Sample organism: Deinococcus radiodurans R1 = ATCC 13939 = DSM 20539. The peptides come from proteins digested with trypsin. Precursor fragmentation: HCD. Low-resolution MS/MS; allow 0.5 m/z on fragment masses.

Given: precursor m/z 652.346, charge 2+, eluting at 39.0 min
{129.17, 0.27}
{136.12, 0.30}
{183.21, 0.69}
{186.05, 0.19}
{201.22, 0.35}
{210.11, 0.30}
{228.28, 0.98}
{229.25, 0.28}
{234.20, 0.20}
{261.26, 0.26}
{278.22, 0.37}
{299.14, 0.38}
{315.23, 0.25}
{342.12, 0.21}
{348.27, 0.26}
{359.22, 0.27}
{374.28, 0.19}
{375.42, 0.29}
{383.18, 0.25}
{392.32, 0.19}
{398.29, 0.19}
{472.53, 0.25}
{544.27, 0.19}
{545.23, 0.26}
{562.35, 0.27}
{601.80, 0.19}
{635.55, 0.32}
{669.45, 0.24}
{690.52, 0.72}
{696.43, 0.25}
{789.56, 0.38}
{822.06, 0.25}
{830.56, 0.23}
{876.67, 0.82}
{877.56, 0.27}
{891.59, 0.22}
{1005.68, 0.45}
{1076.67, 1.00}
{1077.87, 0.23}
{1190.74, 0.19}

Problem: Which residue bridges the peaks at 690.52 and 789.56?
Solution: It works out to 99.04, which fits valine (V) (residue mass 99.07).

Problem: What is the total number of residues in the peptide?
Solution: Length: 12 residues.

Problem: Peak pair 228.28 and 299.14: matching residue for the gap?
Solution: The gap is 70.86, which matches alanine (A), residue mass 71.04.

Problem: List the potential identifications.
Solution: INAESVQTINSK (almost certain, 99%)

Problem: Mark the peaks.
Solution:
y10: 1076.67
b2: 228.28
y8: 876.67
y6: 690.52
y9: 1005.68
y7: 789.56
b3: 299.14
y1-H2O: 129.17
y5: 562.35
y8 13C: 877.56
y3: 348.27
y2: 234.20
y11: 1190.74